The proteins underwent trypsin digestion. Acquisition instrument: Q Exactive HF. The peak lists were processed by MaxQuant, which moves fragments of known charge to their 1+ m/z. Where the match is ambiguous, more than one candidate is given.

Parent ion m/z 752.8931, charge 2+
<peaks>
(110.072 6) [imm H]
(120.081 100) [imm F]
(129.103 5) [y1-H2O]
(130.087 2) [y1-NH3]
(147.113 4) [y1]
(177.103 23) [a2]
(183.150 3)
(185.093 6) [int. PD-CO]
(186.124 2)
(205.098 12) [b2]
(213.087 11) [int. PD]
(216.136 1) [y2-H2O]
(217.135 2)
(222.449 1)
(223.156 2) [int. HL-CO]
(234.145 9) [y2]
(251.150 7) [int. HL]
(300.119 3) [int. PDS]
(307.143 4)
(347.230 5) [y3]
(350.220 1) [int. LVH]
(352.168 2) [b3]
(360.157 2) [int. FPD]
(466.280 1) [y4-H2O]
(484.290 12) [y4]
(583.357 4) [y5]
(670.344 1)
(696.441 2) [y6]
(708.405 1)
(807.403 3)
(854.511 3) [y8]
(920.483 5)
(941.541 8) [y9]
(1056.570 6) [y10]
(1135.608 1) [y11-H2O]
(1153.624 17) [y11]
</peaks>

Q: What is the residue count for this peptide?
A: Residue count: 14.

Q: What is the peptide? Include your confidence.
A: GFFPDSGTLVHLSK
Certainty: 99%

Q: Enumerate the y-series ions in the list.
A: y1, y2, y3, y4, y5, y6, y8, y9, y10 and y11.

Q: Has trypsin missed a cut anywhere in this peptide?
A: None.

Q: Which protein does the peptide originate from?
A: Uncharacterized protein (SMACR_01282, A0A8S8ZXI4), residues 402 to 415.

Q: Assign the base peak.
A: mz=120.081; ion=imm F; description=the immonium ion of phenylalanine